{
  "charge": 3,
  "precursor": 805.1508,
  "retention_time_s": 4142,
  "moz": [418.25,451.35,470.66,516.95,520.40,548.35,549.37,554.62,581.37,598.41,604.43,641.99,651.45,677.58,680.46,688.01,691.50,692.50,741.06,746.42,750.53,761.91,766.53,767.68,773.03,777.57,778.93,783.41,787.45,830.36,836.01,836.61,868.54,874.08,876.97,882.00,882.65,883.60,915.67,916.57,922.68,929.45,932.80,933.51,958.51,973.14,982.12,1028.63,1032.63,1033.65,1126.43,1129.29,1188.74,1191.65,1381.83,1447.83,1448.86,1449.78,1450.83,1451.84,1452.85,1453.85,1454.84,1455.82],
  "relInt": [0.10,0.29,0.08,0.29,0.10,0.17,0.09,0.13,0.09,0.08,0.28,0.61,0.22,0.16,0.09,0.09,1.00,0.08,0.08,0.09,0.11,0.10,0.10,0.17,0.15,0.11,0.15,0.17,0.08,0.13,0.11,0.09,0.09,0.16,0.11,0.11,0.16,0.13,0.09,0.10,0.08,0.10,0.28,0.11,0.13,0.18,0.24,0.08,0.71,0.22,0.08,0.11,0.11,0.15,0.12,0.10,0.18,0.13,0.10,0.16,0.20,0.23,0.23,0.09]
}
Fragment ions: 451.35 y1 +K(+304.21) | 651.45 y3 +SL | 750.53 y4 +V | 1032.63 y7 +PQG | 516.95 y7 2+ | 1188.74 y9 +GV | 688.01 y11 2+ +SV | 773.03 y13 2+ +AV | 470.66 b7 2+ | 520.40 b8 2+ +V | 641.99 b11 2+ +SVG | 1381.83 b12 +V | 691.50 b12 2+ | 882.00 b16 2+ | 982.12 b18 2+ +SL | 604.43 b10-H2O 2+ | 1033.65 y7 iso1
Top candidate: (+304.21)-HSVLGAAVSVGVPQGVSLK(+304.21), very strong, 99%
Modified residues: a TMTpro tag on the N-terminus and a TMTpro tag on K19
Precursor error: -1.8 ppm
Matched intensity: 44%

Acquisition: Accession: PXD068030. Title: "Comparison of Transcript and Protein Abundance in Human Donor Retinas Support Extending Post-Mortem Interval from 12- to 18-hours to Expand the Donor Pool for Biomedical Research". Source organism: Homo sapiens. Experimental condition: material: retina (macular punch inferior to fovea); mixed in multiplex: post-mortem interval 12 h and 18 h, 7 donors; fraction: high pH fraction 33% acetonitrile. Digestion was done with trypsin. Instrument and fragmentation method: Orbitrap Eclipse, CID. Expect fragment mass errors of up to 0.5 m/z.